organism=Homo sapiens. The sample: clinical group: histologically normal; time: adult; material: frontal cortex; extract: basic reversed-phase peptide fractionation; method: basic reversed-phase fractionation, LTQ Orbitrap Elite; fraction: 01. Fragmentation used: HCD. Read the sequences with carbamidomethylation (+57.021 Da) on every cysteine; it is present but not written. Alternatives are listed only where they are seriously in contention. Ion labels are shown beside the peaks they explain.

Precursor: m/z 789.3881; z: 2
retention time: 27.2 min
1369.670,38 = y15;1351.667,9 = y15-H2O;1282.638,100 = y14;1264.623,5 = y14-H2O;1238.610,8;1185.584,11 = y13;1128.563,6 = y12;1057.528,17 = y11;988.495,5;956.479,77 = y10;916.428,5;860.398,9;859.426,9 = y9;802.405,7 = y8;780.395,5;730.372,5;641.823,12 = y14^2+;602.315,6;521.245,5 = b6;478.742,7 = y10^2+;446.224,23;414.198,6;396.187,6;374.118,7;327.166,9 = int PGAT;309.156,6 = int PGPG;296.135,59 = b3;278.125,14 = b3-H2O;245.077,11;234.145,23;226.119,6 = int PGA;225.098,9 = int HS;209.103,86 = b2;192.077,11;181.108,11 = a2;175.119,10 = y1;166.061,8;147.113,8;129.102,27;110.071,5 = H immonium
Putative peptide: AHSPGATPGPGTATAER
Estimated probability: 99%
PTMs: none
Calculated monoisotopic mass: 1576.7594 Da
Mass error: +1.4 ppm
Share of listed intensity explained: 75%
Organism: Homo sapiens
Precursor neutral mass: 1576.762 Da
Order taken from the database: A1-H2, P10-E16